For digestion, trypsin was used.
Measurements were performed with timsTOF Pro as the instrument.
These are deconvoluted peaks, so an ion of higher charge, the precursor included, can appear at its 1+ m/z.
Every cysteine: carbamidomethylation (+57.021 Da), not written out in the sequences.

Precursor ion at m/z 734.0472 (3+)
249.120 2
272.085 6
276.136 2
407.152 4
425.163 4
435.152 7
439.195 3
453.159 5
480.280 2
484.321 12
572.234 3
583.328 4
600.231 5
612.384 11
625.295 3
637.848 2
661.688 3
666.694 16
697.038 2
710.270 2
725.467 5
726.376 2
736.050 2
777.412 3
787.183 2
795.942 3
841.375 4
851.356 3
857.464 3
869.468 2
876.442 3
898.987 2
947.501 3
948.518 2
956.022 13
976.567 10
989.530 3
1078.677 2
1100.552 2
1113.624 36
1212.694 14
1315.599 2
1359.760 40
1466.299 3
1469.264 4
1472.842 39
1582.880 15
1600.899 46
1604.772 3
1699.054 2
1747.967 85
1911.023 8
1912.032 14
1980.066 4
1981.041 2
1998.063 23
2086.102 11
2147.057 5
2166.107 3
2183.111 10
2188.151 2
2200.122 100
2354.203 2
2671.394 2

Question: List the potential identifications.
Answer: DSSYFQLFVHGGHLQPVLR (confident, 99%)

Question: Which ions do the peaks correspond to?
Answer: y4 = 484.321, y5 = 612.384, y6 = 725.467, y9 = 976.567, y10 = 1113.624, y11 = 1212.694, y12 = 1359.760, y13 = 1472.842, y14 = 1600.899, y15 = 1747.967, y16 = 1911.023, y16 2+ = 956.022, y17 = 1998.063, y17 3+ = 666.694, b4 = 453.159, b5 = 600.231, b7 = 841.375, y9-NH3 2+ = 480.280, y16-NH3 2+ = 947.501, y17-H2O = 1980.066, y17-NH3 = 1981.041, b3-H2O = 272.085, b4-H2O = 435.152, b6-H2O = 710.270, a4 = 425.163, a5 = 572.234, precursor = 2200.122, internal-YFQ = 439.195, y16 M+1 = 1912.032